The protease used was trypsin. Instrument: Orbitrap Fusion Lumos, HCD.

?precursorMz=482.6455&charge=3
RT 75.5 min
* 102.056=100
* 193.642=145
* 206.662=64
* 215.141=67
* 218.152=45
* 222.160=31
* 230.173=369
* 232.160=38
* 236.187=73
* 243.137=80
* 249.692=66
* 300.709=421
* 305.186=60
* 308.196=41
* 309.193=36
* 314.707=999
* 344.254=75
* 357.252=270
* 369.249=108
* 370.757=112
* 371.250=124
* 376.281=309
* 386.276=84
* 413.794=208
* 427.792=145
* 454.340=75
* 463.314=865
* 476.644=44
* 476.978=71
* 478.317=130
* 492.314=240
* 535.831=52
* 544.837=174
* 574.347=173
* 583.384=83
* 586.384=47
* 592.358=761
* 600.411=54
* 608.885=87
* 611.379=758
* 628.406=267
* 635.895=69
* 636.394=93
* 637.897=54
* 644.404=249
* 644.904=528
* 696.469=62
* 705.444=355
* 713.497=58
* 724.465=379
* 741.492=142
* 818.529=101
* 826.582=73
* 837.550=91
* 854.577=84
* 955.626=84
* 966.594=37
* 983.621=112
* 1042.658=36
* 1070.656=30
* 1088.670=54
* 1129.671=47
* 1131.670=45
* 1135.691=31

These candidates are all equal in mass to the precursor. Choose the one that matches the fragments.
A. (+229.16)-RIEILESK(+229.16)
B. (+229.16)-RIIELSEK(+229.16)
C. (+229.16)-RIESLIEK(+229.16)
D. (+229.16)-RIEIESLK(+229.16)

(+229.16)-RIEILESK(+229.16) (A).

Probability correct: 99%
Fragment annotation:
102.056  immonium E
193.642  b1++
215.141  IE-CO internal
230.173  whole tag
232.160  y2++
243.137  IE internal
314.707  b3++
371.250  b4++
376.281  y1
386.276  b1
427.792  b5++
463.314  y2
476.644  precursor-H2O+++
476.978  precursor-H2O+++ isotope
492.314  b6++
535.831  b7++
574.347  y3-H2O
592.358  y3
600.411  a3
611.379  b3-NH3
628.406  b3
705.444  y4
713.497  a4
724.465  b4-NH3
741.492  b4
818.529  y5
826.582  a5
837.550  b5-NH3
854.577  b5
955.626  a6
966.594  b6-NH3
983.621  b6
1042.658  y7-H2O
1070.656  b7